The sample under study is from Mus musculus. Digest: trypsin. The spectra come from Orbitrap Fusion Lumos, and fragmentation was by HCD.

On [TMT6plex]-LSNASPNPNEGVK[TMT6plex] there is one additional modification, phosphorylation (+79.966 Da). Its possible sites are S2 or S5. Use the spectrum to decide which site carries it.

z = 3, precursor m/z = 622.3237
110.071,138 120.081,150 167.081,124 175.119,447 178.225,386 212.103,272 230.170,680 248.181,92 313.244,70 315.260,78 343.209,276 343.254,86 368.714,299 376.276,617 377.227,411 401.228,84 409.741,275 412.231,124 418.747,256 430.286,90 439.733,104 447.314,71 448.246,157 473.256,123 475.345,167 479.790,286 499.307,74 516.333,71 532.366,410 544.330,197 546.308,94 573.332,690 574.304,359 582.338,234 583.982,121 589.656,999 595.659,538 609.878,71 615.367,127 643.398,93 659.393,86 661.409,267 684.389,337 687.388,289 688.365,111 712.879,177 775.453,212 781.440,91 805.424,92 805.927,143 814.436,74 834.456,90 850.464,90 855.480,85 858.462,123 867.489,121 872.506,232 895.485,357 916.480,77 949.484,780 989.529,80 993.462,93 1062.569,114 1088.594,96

Judged by b(2) at 430.286, b(3) at 544.330 and b(4) at 615.367, the fit is to S5 and not to S2. The position is S5, as in [TMT6plex]-LSNAS[Phospho]PNPNEGVK[TMT6plex].

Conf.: high
Fragment assignments: 376.276 y(1); 475.345 y(2); 532.366 y(3); 661.409 y(4); 775.453 y(5); 872.506 y(6); 343.254 b(1); 430.286 b(2); 544.330 b(3); 615.367 b(4); 993.462 b(7); 643.398 y(4)-H2O; 855.480 y(6)-NH3; 684.389 b(5)-H3PO4; 781.440 b(6)-H3PO4; 895.485 b(7)-H3PO4; 315.260 a(1); 516.333 a(3); 230.170 intact tag